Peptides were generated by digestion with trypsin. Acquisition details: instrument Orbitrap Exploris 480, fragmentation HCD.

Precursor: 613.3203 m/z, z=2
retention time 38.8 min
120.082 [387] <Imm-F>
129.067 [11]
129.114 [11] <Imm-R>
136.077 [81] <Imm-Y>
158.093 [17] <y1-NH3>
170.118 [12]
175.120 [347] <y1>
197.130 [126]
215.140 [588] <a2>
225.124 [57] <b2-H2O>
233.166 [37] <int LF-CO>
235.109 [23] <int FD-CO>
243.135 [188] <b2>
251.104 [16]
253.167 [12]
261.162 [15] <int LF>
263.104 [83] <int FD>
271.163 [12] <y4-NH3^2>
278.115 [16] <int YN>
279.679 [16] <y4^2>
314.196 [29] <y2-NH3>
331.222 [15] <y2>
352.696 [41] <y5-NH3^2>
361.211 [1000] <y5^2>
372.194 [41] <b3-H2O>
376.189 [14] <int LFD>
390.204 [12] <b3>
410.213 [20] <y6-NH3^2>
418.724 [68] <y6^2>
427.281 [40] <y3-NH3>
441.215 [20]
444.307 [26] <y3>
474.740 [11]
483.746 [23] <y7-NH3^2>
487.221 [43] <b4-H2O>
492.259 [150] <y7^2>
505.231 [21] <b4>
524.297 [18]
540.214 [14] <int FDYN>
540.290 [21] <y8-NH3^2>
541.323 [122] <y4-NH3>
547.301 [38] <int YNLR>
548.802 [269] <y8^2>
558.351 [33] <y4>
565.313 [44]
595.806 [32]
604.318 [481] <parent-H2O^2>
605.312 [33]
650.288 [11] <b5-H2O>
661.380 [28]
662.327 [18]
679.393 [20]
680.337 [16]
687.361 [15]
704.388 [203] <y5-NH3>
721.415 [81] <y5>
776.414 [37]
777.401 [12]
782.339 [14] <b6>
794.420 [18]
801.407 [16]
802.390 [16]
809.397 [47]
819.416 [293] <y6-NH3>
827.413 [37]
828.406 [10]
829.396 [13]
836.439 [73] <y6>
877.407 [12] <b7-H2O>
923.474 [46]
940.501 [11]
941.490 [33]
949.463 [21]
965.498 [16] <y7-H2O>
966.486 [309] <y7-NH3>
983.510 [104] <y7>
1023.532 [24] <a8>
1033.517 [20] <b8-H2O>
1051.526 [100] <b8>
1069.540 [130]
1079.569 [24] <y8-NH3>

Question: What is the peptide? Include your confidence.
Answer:
1) ELFDYNLRR (firm)

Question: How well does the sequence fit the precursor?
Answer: Theoretical m/z = 613.3198, thus error = +0.8 ppm.

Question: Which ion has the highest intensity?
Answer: mz=361.211; ion=y5^2; description=the last 5 residues (YNLRR), charge 2+

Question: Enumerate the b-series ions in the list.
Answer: b2, b3, b4, b6 and b8.